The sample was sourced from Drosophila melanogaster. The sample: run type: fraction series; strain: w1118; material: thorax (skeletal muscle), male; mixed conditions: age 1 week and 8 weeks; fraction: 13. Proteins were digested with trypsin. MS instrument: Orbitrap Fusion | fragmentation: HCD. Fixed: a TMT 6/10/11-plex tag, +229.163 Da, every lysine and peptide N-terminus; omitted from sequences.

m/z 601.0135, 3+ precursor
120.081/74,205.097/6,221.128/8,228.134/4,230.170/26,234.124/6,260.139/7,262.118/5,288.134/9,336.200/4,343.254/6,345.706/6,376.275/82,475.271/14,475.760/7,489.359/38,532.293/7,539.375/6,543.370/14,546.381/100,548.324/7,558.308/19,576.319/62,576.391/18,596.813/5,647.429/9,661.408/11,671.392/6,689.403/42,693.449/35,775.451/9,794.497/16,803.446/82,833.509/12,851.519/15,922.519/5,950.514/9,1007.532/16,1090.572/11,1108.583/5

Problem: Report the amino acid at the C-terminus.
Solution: Lysine, i.e. K.

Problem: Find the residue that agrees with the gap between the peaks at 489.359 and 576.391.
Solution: The interval measures 87.032 and matches serine (S), residue mass 87.032.

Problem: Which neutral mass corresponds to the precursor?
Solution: By the relation M = (m/z − 1.00728) × 3, M is 1800.019 Da.

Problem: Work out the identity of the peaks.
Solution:
m/z 376.275: y1
m/z 489.359: y2
m/z 576.391: y3
m/z 647.429: y4
m/z 794.497: y5
m/z 343.254: b1
m/z 543.370: b3
m/z 1007.532: b7
m/z 120.081: imm F
m/z 230.170: cleaved tag

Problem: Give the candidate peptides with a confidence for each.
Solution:
1. LSLM(+15.99)STEFASIK, probability 99%